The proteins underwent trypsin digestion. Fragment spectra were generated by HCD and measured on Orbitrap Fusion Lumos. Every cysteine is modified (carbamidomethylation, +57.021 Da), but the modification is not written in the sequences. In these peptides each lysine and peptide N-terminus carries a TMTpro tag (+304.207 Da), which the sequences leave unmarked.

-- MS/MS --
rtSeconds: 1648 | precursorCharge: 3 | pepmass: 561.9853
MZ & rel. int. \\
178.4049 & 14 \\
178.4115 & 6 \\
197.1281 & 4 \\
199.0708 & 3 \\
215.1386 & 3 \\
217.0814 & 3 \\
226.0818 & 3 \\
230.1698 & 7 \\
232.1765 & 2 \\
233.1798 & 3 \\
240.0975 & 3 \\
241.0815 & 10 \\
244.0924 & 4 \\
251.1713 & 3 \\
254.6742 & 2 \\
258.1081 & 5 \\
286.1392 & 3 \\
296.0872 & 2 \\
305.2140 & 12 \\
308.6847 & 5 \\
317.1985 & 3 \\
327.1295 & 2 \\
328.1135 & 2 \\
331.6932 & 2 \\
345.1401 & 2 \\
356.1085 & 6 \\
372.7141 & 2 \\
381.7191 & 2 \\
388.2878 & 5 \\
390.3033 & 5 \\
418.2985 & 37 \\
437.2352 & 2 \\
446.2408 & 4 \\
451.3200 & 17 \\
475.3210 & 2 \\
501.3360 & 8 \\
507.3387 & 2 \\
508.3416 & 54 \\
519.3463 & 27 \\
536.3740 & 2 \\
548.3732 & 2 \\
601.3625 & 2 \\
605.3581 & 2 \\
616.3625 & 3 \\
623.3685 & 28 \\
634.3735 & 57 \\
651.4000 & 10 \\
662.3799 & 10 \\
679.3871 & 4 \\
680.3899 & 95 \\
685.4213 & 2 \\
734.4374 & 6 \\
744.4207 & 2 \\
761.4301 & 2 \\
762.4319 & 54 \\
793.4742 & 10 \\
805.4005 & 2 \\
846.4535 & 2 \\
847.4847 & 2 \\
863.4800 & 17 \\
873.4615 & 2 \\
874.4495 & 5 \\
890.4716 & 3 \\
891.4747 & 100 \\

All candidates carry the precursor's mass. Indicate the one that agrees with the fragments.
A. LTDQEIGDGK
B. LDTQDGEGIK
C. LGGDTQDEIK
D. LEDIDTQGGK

Pick A, LTDQEIGDGK.

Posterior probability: 0.99
Marked peaks: TD-H2O internal at 199.07, TD internal at 217.08, QE-H2O internal at 240.10, DQ internal at 244.09, y2^2+ at 254.67, QE internal at 258.11, IGD internal at 286.14, intact tag at 305.21, TDQ-H2O internal at 327.13, y4-H2O^2+ at 331.69, TDQ internal at 345.14, a1 at 390.30, b1 at 418.30, y1 at 451.32, b2-H2O at 501.34, y2 at 508.34, b2 at 519.35, y3-H2O at 605.36, b3-H2O at 616.36, y3 at 623.37, b3 at 634.37, y4-H2O at 662.38, y4 at 680.39, a4 at 734.44, b4-H2O at 744.42, b4 at 762.43, y5 at 793.47, a5 at 863.48, b5-H2O at 873.46, b5-NH3 at 874.45, b5 at 891.47